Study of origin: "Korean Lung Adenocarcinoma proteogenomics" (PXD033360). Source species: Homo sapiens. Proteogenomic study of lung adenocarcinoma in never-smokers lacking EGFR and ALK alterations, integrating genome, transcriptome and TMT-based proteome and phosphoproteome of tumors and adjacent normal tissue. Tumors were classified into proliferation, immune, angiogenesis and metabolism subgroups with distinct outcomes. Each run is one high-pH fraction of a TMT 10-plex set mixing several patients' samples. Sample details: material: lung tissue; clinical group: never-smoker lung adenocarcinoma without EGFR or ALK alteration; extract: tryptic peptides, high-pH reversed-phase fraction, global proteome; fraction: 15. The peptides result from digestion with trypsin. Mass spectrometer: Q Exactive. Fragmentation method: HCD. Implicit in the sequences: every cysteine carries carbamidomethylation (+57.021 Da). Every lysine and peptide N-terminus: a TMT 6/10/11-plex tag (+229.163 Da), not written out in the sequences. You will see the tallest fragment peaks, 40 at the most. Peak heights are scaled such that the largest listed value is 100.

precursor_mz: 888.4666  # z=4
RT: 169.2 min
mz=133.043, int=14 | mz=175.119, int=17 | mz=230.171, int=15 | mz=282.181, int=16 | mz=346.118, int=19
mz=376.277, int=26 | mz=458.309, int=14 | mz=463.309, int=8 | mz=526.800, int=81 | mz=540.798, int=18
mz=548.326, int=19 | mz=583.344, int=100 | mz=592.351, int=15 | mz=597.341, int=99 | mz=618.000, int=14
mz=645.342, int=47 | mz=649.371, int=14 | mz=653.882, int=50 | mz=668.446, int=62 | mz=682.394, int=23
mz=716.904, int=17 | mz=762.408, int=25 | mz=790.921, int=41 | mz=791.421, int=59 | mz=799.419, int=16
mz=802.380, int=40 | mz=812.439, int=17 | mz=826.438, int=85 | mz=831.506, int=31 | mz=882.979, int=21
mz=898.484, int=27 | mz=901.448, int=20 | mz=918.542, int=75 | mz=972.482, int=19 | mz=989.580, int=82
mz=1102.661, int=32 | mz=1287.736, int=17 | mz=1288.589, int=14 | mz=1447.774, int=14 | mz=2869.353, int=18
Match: DSVNPGVM[Oxidation]VLLGCGALSSTCGQLASYPLALVR
Confidence: fairly confident
Molecular formula: C150[13C]4H257N40[15N]O48S3 | Calculated monoisotopic mass: 3549.8196 Da | Intensity explained: 37% | Backbone bonds with an ion: 12 of 31 | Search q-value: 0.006 | Organism: Homo sapiens | Residues whose order the peaks leave open: D1-N4, P5-G6, M8-T19, G21-Q22, P27-L28, A29-V31
Marked peaks:
133.043	immonium C(cam)
175.119	y1
230.171	tag ion
282.181	internal PLA
346.118	internal CGQ
458.309	y4
645.342	b4
668.446	y6
799.419	b6
831.506	y7
898.484	b7
918.542	y8
989.580	y9
1102.661	y10
1287.736	y12
1447.774	y13